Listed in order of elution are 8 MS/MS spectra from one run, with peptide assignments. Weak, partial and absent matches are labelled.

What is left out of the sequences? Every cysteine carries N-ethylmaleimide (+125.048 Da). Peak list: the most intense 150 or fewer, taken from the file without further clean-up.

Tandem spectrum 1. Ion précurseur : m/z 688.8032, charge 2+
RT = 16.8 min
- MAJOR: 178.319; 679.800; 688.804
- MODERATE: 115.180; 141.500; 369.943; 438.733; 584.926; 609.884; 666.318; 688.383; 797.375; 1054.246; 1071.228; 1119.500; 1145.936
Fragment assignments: 666.32 y6+; 797.38 y7+; 1119.50 y11+; 679.80 parent-H2O++; 688.80 parent++
Candidates, best first:
* EQGAGHMAEGYAR [fairly confident, 90%]
Calculated mass: 1375.5939 Da; Intensity explained: 55%

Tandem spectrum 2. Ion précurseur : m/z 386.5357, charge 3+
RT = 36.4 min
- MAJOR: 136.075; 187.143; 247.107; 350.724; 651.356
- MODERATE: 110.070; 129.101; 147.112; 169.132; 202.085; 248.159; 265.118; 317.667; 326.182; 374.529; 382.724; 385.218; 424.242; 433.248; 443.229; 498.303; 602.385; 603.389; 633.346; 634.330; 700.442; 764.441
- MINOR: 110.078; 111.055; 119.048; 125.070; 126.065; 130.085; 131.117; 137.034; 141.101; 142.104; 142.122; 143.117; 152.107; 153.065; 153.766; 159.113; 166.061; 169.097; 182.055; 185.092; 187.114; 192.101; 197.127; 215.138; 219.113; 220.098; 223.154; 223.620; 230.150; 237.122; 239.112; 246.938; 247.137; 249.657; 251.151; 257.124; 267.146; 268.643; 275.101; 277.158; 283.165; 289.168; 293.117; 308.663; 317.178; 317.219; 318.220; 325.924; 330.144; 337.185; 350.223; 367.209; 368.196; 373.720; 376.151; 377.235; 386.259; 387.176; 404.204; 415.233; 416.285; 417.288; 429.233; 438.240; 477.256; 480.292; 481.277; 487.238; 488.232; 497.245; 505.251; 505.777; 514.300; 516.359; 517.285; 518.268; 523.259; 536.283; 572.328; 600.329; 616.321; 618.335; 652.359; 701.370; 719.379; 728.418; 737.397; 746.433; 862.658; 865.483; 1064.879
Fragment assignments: 147.11 y1+; 248.16 y2+; 498.30 y4+; 249.66 y4++; 651.36 y5+; 326.18 y5++; 764.44 y6+; 382.72 y6++; 865.48 y7+; 433.25 y7++; 289.17 y7+++; 293.12 b2+; 129.10 y1-H2O+; 130.09 y1-NH3+; 230.15 y2-H2O+; 367.21 y3-H2O+; 368.20 y3-NH3+; 480.29 y4-H2O+; 481.28 y4-NH3+; 633.35 y5-H2O+; 634.33 y5-NH3+; 317.18 y5-H2O++; 317.67 y5-NH3++; 746.43 y6-H2O+; 373.72 y6-H2O++; 424.24 y7-H2O++; 505.78 y8-H2O++; 275.10 b2-H2O+; 376.15 b3-H2O+; 497.25 b8-H2O++; 265.12 a2+; 187.14 internal-TI-CO; 197.13 internal-TI-H2O; 215.14 internal-TI; 223.15 internal-LH-CO; 239.11 internal-HT; 251.15 internal-LH; 267.15 internal-IH(+15.99); 404.20 internal-H(+15.99)LH; 505.25 internal-H(+15.99)LHT; 517.29 internal-IH(+15.99)LH; 110.07 immonium H; 136.08 immonium Y; 652.36 y5+ isotope
Candidates, best first:
* EYTIH(+15.99)LHTK [leaning, 75%]

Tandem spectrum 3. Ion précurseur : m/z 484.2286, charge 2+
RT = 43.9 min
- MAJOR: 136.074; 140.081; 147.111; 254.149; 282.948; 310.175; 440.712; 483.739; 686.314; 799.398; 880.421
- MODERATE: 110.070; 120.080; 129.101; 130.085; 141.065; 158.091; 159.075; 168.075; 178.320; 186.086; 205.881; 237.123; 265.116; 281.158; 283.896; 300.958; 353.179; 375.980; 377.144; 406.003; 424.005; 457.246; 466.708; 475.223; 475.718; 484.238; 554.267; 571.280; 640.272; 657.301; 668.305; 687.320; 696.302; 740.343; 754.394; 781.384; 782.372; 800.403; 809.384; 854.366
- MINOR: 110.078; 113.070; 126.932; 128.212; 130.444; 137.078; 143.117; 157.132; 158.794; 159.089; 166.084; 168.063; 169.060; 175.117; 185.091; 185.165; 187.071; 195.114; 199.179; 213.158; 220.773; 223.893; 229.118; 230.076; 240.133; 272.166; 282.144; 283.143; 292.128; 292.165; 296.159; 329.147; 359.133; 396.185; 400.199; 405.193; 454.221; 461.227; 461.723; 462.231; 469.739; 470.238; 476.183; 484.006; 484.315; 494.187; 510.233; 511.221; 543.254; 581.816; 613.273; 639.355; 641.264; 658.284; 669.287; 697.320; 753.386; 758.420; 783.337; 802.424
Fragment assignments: 147.11 y1+; 310.18 y2+; 457.25 y3+; 571.28 y4+; 686.31 y5+; 799.40 y6+; 400.20 y6++; 169.06 b2+; 282.14 b3+; 511.22 b5+; 658.28 b6+; 129.10 y1-H2O+; 130.09 y1-NH3+; 292.17 y2-H2O+; 554.27 y4-NH3+; 668.31 y5-H2O+; 669.29 y5-NH3+; 781.38 y6-H2O+; 782.37 y6-NH3+; 265.12 b3-NH3+; 494.19 b5-NH3+; 640.27 b6-H2O+; 641.26 b6-NH3+; 141.07 a2+; 254.15 a3+; 475.22 parent-H2O++; 475.72 parent-NH3++; 229.12 internal-ID; 230.08 internal-DN; 377.14 internal-DNF; 120.08 immonium F; 136.07 immonium Y; 137.08 immonium Y isotope; 687.32 y5+ isotope; 800.40 y6+ isotope
Candidates, best first:
* N(-17.03)AIDNFYK [leaning, 75%]

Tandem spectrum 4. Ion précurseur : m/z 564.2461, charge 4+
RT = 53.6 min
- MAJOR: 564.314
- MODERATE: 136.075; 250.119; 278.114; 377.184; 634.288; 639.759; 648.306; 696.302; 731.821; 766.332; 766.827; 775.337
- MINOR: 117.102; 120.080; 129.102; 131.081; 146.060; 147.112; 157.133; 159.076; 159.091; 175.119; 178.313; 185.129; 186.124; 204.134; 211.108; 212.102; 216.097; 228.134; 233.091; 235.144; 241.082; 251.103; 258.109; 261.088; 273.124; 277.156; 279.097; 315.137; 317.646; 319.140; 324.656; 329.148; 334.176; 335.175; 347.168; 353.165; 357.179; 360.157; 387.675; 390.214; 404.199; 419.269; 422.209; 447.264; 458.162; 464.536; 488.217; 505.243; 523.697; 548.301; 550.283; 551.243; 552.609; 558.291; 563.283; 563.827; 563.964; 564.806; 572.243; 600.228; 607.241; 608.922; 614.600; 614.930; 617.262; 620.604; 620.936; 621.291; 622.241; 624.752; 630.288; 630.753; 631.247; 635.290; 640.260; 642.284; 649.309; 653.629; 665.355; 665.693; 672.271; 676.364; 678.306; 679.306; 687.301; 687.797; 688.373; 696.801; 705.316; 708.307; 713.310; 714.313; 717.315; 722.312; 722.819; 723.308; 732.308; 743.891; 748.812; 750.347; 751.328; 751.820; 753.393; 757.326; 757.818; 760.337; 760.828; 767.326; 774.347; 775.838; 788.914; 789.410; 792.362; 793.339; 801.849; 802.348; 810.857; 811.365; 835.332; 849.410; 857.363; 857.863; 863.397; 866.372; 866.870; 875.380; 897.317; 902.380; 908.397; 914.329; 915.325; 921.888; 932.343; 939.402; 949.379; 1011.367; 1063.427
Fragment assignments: none made
Candidates, best first: unassigned

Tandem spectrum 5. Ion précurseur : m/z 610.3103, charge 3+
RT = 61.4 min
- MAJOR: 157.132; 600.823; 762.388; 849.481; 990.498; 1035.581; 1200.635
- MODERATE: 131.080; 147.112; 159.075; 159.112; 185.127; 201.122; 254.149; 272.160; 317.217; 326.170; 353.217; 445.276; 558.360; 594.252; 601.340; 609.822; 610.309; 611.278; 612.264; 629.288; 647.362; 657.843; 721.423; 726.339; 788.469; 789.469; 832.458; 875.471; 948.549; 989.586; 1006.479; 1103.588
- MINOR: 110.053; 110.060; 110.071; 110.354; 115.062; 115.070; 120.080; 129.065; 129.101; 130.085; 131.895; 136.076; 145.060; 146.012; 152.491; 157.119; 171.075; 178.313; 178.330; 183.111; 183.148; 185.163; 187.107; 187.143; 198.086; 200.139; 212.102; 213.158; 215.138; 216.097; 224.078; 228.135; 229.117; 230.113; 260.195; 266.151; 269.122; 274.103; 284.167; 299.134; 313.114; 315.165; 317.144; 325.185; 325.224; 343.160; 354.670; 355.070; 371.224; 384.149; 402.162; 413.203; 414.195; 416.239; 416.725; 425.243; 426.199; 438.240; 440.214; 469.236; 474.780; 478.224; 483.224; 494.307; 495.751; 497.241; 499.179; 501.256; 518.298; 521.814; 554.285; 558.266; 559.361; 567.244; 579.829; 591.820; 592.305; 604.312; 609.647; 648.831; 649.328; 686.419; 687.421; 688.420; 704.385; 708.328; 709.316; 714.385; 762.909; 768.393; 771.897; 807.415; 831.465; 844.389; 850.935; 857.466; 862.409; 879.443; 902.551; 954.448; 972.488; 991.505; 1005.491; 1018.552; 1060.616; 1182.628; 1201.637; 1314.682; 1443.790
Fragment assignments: 147.11 y1+; 284.17 y2+; 494.31 y4+; 647.36 y5+; 762.39 y6+; 875.47 y7+; 438.24 y7++; 990.50 y8+; 495.75 y8++; 1103.59 y9+; 1200.64 y10+; 600.82 y10++; 1314.68 y11+; 657.84 y11++; 714.39 y12++; 771.90 y13++; 807.42 y14++; 850.94 y15++; 879.44 y16++; 129.07 b2+; 216.10 b3+; 402.16 b5+; 629.29 b7+; 726.34 b8+; 954.45 b10+; 129.10 y1-H2O+; 130.09 y1-NH3+; 857.47 y7-H2O+; 972.49 y8-H2O+; 1182.63 y10-H2O+; 591.82 y10-H2O++; 592.31 y10-NH3++; 648.83 y11-H2O++; 649.33 y11-NH3++; 198.09 b3-H2O+; 269.12 b4-H2O+; 384.15 b5-H2O+; 612.26 b7-NH3+; 708.33 b8-H2O+; 709.32 b8-NH3+; 604.31 parent-H2O+++; 610.31 parent+++; 131.08 internal-SA-CO; 145.06 internal-GS; 159.08 internal-SA; 200.14 internal-LN-CO; 201.12 internal-DL-CO; 212.10 internal-NP; 228.14 internal-LN; 229.12 internal-DL; 274.10 internal-SAD; 325.19 internal-LNP; 326.17 internal-PLD; 343.16 internal-DLN; 414.20 internal-ADLN; 440.21 internal-DLNP; 501.26 internal-H(+15.99)PIH; 554.29 internal-PLDLD; 110.07 immonium H; 991.51 y8+ isotope; 1201.64 y10+ isotope
Candidates, best first:
* AGSADLNPLDLDH(+15.99)PIHK [fairly confident, 85%]
Calculated mass: 1827.9115 Da; Intensity explained: 49%; Source protein: Mitochondrial ribosomal subunit protein-domain containing protein (FGENESH: predicted gene_7.317, A0A0K3CLH9); Taxon: Rhodotorula toruloides

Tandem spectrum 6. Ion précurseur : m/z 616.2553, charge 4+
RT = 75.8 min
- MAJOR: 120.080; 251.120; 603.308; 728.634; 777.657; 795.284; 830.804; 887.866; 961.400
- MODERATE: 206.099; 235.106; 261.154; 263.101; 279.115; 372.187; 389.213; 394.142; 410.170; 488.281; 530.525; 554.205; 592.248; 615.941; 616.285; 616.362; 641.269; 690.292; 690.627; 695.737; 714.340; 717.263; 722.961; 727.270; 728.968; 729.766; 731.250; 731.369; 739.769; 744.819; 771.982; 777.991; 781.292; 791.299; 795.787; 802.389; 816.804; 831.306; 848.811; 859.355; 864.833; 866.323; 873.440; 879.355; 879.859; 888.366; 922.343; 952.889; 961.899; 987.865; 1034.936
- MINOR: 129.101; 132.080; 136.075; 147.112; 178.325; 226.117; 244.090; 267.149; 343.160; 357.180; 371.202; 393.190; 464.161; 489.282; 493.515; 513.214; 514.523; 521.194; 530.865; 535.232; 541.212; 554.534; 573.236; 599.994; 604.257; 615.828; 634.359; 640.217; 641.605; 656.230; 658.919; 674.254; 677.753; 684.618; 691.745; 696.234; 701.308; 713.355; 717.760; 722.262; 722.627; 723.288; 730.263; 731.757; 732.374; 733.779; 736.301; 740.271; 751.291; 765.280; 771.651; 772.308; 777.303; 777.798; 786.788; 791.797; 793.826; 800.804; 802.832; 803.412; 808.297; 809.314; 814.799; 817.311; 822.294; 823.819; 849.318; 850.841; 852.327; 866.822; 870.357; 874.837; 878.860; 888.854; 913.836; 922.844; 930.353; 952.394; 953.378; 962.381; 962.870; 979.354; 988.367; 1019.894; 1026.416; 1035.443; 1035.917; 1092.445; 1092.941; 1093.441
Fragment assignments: none made
Candidates, best first: not identified

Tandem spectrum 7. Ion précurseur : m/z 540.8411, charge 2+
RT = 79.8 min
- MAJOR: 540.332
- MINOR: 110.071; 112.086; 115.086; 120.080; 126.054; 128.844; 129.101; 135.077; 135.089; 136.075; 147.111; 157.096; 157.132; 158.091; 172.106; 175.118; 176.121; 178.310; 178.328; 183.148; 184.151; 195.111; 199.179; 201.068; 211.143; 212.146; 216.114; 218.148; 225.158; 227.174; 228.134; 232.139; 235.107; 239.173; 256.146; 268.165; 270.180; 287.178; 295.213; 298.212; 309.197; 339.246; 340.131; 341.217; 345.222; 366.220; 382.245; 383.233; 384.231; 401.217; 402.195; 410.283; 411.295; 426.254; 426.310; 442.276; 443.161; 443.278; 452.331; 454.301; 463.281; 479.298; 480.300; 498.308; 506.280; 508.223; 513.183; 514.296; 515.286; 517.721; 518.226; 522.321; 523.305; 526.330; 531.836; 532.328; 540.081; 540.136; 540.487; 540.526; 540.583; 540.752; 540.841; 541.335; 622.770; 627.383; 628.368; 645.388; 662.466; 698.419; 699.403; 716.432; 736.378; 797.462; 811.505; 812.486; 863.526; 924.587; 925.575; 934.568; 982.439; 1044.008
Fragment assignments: 147.11 y1+; 218.15 y2+; 401.22 y4+; 514.30 y5+; 627.38 y6+; 698.42 y7+; 811.51 y8+; 924.59 y9+; 157.10 b2+; 270.18 b3+; 454.30 b5+; 863.53 b9+; 934.57 b10+; 662.47 b7-H2O+; 129.10 a2+; 531.84 parent-H2O++; 532.33 parent-NH3++; 540.84 parent++; 298.21 internal-LLA; 341.22 internal-LLN; 411.30 internal-LLAL
Candidates, best first:
* GVLLALLNS(-18.01)AK [fairly confident, 85%]
Calculated mass: 1079.6703 Da; Intensity explained: 8%

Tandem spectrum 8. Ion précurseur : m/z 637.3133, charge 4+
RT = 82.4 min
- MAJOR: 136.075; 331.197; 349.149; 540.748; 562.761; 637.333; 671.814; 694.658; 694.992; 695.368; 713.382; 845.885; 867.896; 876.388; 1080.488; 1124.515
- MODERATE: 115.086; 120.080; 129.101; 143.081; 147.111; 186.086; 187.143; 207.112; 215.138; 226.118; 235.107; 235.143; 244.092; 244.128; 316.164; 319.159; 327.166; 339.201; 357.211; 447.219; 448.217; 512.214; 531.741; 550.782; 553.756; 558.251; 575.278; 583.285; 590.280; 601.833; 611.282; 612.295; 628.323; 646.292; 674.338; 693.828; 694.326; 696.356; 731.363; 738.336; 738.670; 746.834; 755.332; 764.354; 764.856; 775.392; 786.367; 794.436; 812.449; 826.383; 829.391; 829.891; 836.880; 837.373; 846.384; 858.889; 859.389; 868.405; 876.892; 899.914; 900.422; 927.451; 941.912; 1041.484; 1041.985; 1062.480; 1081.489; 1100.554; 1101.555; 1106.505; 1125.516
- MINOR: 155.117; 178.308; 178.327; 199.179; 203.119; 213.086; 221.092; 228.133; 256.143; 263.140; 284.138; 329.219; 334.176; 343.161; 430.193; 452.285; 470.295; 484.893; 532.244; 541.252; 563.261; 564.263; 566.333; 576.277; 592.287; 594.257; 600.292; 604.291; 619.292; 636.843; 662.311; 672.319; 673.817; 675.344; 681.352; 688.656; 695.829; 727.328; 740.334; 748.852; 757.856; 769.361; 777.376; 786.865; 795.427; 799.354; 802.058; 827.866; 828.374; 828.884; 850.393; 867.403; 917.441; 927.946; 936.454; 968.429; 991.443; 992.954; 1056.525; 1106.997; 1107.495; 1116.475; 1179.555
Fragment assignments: 147.11 y1+; 319.16 y3+; 447.22 y4+; 575.28 y5+; 674.34 y6+; 775.39 y7+; 1124.52 y10+; 562.76 y10++; 612.30 y11++; 693.83 y12++; 757.86 y13++; 786.37 y14++; 867.90 y15++; 917.44 y16++; 143.08 b2+; 244.13 b3+; 357.21 b4+; 470.30 b5+; 713.38 b7+; 812.45 b8+; 129.10 y1-H2O+; 430.19 y4-NH3+; 558.25 y5-NH3+; 1106.51 y10-H2O+; 553.76 y10-H2O++; 748.85 y13-H2O++; 858.89 y15-H2O++; 226.12 b3-H2O+; 339.20 b4-H2O+; 452.29 b5-H2O+; 566.33 b6-H2O+; 695.37 b7-H2O+; 696.36 b7-NH3+; 794.44 b8-H2O+; 795.43 b8-NH3+; 115.09 a2+; 329.22 a4+; 343.16 internal-NEV; 349.15 internal-YGQ; 448.22 internal-VYGQ; 512.21 internal-YGQY; 136.08 immonium Y; 563.26 y10++ isotope; 576.28 y5+ isotope; 675.34 y6+ isotope; 694.33 y12++ isotope; 786.87 y14++ isotope; 859.39 y15-H2O++ isotope; 868.41 y15++ isotope; 1125.52 y10+ isotope
Candidates, best first:
* AATLINEVYGQYVPDLTVQQGDK with an aluminium ion in place of three protons (+23.958 Da); the site is not settled [fairly confident, 90%]

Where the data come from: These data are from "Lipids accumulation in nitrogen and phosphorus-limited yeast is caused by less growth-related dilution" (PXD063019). Species in the dataset: Yarrowia lipolytica and Rhodotorula toruloides. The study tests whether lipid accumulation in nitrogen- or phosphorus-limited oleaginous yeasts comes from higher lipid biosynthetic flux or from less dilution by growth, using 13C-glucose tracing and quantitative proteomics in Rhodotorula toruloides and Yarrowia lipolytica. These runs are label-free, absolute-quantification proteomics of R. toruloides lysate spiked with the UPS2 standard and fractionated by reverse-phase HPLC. The sample: strain: IFO0880; material: cells; method: label-free data-dependent acquisition, Orbitrap Fusion Lumos. The proteins had been digested by trypsin. Fragmented by HCD.